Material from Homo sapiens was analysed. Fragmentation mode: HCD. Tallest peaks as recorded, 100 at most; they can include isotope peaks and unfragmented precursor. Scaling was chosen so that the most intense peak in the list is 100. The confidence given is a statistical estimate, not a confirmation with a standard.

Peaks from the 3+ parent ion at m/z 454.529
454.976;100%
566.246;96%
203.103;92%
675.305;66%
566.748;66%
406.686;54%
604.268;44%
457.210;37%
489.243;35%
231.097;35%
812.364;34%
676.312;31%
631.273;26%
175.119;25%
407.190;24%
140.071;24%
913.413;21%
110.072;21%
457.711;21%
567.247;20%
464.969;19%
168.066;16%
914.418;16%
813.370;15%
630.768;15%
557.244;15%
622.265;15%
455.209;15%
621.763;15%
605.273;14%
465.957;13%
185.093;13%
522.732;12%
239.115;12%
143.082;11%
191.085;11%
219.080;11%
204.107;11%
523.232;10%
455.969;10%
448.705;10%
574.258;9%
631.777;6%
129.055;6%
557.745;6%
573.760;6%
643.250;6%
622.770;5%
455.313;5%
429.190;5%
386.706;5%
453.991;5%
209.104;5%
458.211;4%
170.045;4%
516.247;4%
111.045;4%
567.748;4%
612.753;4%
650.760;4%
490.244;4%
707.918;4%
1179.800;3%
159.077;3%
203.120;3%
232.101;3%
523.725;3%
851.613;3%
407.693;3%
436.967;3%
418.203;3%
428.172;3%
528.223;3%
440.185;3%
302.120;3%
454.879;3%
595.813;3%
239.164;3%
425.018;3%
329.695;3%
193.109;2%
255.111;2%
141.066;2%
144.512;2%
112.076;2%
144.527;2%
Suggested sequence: TESMTHADAQDR [near certain]
Elemental formula: C52H84N18O23S | Calculated monoisotopic mass: 1360.5677 Da | Source protein: PDZ and LIM domain protein 3 (PDLIM3, Q53GG5) | Residues: 57-68 | Organism: Homo sapiens
Fragment assignments: Imm-H 110.072, y1 175.119, internal SM-CO 191.085, a2 203.103, a2 isotope 204.107, internal HA 209.104, internal SM 219.080, b2 231.097, b2 isotope 232.101, internal TH 239.115, y7^2 406.686, y7^2 isotope 407.190, y7^2 2nd isotope 407.693, y3 418.203, b8-H2O^2 428.172, y8^2 457.210, y8^2 isotope 457.711, y8^2 2nd isotope 458.211, y4 489.243, y4 isotope 490.244, y9^2 522.732, y9^2 isotope 523.232, y10-H2O^2 557.244, y10-H2O^2 isotope 557.745, y10^2 566.246, y10^2 isotope 566.748, y10^2 2nd isotope 567.247, y10^2 3rd isotope 567.748, y5 604.268, y5 isotope 605.273, y11-H2O^2 621.763, y11-H2O^2 isotope 622.265, y11-H2O^2 2nd isotope 622.770, y11^2 630.768, y6 675.305, y6 isotope 676.312, y7 812.364, y7 isotope 813.370, y8 913.413, y8 isotope 914.418